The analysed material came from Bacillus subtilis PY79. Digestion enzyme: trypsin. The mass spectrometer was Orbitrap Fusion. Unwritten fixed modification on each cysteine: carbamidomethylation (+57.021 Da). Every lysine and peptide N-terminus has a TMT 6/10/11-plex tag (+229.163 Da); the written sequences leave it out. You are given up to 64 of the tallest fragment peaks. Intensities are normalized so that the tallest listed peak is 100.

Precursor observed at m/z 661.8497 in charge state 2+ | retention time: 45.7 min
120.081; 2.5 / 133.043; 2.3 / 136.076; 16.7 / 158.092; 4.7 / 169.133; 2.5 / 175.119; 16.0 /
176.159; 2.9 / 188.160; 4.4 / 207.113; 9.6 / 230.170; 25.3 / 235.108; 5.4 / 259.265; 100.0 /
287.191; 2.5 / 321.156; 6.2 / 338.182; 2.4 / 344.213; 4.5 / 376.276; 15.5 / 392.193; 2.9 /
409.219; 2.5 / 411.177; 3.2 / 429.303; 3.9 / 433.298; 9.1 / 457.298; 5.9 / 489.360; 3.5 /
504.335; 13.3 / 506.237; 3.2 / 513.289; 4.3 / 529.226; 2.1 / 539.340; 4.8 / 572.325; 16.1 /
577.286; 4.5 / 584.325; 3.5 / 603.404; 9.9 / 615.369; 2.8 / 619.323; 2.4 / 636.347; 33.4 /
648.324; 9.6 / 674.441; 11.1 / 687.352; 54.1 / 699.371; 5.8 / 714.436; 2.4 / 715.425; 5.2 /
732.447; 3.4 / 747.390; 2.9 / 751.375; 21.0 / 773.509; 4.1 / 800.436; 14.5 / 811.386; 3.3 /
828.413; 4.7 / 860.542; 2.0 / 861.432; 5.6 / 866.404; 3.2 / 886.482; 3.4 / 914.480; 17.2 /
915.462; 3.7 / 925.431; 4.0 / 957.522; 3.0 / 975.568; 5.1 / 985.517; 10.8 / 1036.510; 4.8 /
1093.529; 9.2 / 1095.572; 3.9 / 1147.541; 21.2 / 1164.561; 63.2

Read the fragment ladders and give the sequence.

The 2+ precursor ion, m/z 661.8497, has neutral mass 1321.685 Da.

y-ion series, C-terminus onward, starting at 19.018 (water plus a proton):
y1 175.119: +156.101 = R
y2 338.182: +163.063 = Y
y3 409.219: +71.037 = A
y5 636.347: +227.128 = possibly A + R, or L/I + N, or Q + V (order not shown)
y6 751.375: +115.028 = D
y7 866.404: +115.029 = D
y9 1036.510: +170.106 = possibly A + V, or G + L/I (order not shown)
Step from the last y ion to MH+: 286.18 = G with the terminal +229.16

b-ion ladder, read starting at the N-terminus, from a single proton (1.007):
b1 287.191: +286.184 = G with the terminal +229.16
b2 344.213: +57.022 = G
b3 457.298: +113.085 = L/I
b4 572.325: +115.027 = D
b5 687.352: +115.027 = D
b6 800.436: +113.084 = L/I
b7 914.480: +114.044 = N
b8 985.517: +71.037 = A
What remains between the final b ion and the whole peptide (MH+, less water)? 319.16 = possibly R + Y (order not shown)

Match: GGIDDLNAYR, calculated mass 1321.683 Da. The masses do not tell L from I, so that choice is not read from the ladders.

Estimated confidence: 0.99
Peaks accounted for: 175.119 = y(1), 338.182 = y(2), 409.219 = y(3), 636.347 = y(5), 751.375 = y(6), 866.404 = y(7), 1036.510 = y(9), 287.191 = b(1), 344.213 = b(2), 457.298 = b(3), 572.325 = b(4), 687.352 = b(5), 800.436 = b(6), 914.480 = b(7), 985.517 = b(8), 158.092 = y(1)-NH3, 321.156 = y(2)-NH3, 392.193 = y(3)-NH3, 506.237 = y(4)-NH3, 619.323 = y(5)-NH3, 429.303 = a(3), 886.482 = a(7), 957.522 = a(8), 136.076 = immonium Y, 230.170 = cleaved tag